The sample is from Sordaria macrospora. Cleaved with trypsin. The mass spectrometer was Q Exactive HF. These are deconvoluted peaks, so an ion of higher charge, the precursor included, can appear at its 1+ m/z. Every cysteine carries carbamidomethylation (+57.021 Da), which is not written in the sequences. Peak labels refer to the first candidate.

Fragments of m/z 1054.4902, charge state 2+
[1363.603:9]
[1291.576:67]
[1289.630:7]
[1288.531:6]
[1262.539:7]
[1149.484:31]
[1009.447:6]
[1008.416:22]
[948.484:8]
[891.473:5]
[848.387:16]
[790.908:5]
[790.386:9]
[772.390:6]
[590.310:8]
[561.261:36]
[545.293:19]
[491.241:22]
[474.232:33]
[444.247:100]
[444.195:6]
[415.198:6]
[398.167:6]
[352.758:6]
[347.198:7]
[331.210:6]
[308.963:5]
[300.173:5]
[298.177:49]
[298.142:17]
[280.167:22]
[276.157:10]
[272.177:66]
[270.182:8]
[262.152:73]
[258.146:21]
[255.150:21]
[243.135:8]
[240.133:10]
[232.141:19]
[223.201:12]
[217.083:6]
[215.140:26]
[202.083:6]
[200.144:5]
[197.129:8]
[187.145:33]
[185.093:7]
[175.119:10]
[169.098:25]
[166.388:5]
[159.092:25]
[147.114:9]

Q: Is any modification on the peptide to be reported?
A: None to report.

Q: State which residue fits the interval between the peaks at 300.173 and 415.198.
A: The two peaks differ by 115.025; this matches aspartate (D), residue mass 115.027.

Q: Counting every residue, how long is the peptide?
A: It has 19 residues.

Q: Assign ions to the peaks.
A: y(1) 147.114, y(2) 276.157, y(3) 347.198, y(4) 444.247, y(5) 545.293, y(8) 891.473, y(9) 948.484, y(12) 1289.630, b(2) 300.173, b(3) 415.198, y(2)-H2O 258.146, a(2) 272.177, PAE internal 298.142, imm. W 159.092

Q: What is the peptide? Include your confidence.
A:
1) WIDTSSEFGHGAFQTPAEK (confident)

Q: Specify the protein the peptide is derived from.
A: Large ribosomal subunit protein uL3 (SMACR_04198, A0A8S8ZHN6), residues 359 to 377.

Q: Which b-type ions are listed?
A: b2 and b3.